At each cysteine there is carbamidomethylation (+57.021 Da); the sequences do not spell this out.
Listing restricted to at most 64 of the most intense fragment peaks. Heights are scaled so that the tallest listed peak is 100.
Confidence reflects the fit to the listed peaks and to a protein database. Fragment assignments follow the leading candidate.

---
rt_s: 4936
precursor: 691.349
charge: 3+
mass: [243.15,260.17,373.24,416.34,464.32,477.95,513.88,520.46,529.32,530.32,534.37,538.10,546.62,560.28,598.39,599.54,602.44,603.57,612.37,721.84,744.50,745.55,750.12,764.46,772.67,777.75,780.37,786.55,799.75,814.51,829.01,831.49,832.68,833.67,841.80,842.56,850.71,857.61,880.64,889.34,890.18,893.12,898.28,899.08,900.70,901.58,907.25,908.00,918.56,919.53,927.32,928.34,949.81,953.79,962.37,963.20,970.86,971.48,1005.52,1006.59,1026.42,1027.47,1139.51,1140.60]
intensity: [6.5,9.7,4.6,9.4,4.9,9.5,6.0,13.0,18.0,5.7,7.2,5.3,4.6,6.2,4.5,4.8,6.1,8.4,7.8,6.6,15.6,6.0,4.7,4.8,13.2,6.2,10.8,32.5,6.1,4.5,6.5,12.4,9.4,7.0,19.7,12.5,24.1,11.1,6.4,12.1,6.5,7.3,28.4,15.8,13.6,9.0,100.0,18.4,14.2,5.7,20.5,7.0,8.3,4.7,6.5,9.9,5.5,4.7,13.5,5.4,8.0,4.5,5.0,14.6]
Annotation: 243.15 = b2-NH3, 260.17 = b2, 373.24 = b3, 416.34 = y3, 477.95 = b8++, 529.32 = y4, 530.32 = y4 iso1, 534.37 = b9++, 598.39 = b5-NH3, 721.84 = b13++, 744.50 = y6, 745.55 = y6 iso1, 772.67 = b14++, 786.55 = y14++, 814.51 = y7-NH3, 829.01 = b15++, 831.49 = y7, 850.71 = y15++, 893.12 = b16++, 907.25 = y16++, 918.56 = y8, 919.53 = y8 iso1, 949.81 = b17++, 1005.52 = y9, 1006.59 = y9 iso1
Best candidate: MQIQNSHDLSSSNTLQLR - 0.90
Formula: C84H142N28O31S; Share of listed intensity explained: 49%; Backbone bonds with an ion: 13 of 17; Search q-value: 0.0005; Protein: UDP-N-acetylenolpyruvoylglucosamine reductase (murB, P61433); Position in protein: 1-18; Taxon: Bdellovibrio bacteriovorus; Stretches of unproven order: M1-Q2, N5-D8

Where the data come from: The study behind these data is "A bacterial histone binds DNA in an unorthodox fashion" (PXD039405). Sample details: organism: Bdellovibrio bacteriovorus; material: cells; extract: sucrose gradient top fraction (soluble cytosolic proteins); method: LTQ Orbitrap Velos, CID, 120 min stepped gradient. Enzymatic digestion was performed using trypsin. Fragmentation type: CID. Fragment tolerance: 0.5 m/z.